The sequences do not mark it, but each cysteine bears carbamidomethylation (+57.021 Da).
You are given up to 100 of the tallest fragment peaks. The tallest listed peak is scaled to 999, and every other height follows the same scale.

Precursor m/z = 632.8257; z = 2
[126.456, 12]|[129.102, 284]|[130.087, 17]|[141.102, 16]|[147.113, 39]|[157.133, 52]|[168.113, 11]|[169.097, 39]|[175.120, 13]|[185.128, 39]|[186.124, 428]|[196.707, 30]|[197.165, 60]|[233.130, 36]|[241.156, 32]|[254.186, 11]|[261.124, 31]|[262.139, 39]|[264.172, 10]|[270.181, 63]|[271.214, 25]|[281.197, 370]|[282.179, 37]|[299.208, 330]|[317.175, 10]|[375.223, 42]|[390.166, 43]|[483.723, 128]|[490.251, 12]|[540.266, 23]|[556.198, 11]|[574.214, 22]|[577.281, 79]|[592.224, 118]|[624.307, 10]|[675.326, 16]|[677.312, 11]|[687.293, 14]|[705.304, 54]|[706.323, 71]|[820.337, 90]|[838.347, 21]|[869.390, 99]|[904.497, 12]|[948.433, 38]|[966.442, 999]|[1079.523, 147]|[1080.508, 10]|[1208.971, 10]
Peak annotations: y1-H2O = 129.102 | y1-NH3 = 130.087 | y1 = 147.113 | b2-H2O = 168.113 | b2-NH3 = 169.097 | b2 = 186.124 | internal PY-CO = 233.130 | internal PY = 261.124 | y2 = 262.139 | a3 = 271.214 | b3-H2O = 281.197 | b3-NH3 = 282.179 | b3 = 299.208 | y3 = 375.223 | internal PYE = 390.166 | y8++ = 483.723 | y4 = 490.251 | y9++ = 540.266 | y5 = 577.281 | internal PYESD = 592.224 | parent-NH3++ = 624.307 | internal PYESDI = 705.304 | y6 = 706.323 | y7 = 869.390 | y8-H2O = 948.433 | y8 = 966.442 | y9 = 1079.523
Peptide call: GKLPYESDIDK
How sure: high, 99%
PTMs: none
Molecular formula: C56H89N13O20
Explained intensity: 86%
Cleavages seen: 9 of 10
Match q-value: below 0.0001
Protein match: Nitronate monooxygenase domain-containing protein (SMACR_01661, A0A8S9A171)
Species: Sordaria macrospora
Precursor neutral mass: 1263.637 Da
Residues whose order the peaks leave open: G1-K2

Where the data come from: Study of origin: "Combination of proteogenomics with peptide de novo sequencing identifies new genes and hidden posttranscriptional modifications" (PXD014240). The sample derives from Sordaria macrospora. Proteins were subjected to digestion with trypsin.